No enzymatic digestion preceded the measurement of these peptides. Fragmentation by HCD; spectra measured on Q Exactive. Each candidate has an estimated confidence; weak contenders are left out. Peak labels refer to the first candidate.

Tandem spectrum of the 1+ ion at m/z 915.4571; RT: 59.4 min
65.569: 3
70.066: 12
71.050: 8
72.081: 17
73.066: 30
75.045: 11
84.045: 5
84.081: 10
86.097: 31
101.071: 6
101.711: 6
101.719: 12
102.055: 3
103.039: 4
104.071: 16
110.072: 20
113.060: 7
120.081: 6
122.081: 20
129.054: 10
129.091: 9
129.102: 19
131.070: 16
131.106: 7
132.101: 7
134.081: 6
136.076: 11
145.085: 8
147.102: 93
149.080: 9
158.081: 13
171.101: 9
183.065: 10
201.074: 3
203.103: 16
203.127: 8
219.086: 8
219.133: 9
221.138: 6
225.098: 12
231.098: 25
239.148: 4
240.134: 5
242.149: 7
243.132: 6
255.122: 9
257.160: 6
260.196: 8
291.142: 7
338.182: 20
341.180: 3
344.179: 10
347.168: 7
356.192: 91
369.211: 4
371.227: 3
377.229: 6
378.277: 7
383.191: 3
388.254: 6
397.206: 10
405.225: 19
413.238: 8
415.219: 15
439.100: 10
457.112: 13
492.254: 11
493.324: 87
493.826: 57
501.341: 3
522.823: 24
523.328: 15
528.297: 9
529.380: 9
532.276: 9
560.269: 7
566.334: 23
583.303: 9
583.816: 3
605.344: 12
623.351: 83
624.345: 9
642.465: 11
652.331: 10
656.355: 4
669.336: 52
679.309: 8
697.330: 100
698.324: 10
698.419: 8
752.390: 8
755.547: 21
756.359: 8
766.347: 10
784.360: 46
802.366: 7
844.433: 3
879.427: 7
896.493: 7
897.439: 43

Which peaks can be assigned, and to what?
| m/z | ion |
|---|---|
| 132.10 | y1 +L |
| 219.13 | y2 +S |
| 356.19 | y3 +H |
| 566.33 | y5 +PL |
| 623.35 | y6 +G |
| 752.39 | y7 +E |
| 560.27 | b5 |
| 697.33 | b6 +H |
| 784.36 | b7 +S |
| 338.18 | y3-H2O |
| 605.34 | y6-H2O |
| 766.35 | b7-H2O |
| 532.28 | a5 |
| 669.34 | a6 |
| 897.44 | precursor-H2O |
| 397.21 | int EGPL |
| 405.23 | int GPLH |
| 70.07 | imm P |
| 84.05 | imm E-H2O |
| 86.10 | imm L/I |
| 102.06 | imm E |
| 110.07 | imm H |
| 136.08 | imm Y |

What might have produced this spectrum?
YEGPLHSL (confidence 0.99)

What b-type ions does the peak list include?
b5, b6 and b7.

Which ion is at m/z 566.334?
mz=566.334; ion=y5; description=the last 5 residues (PLHSL), charge 1+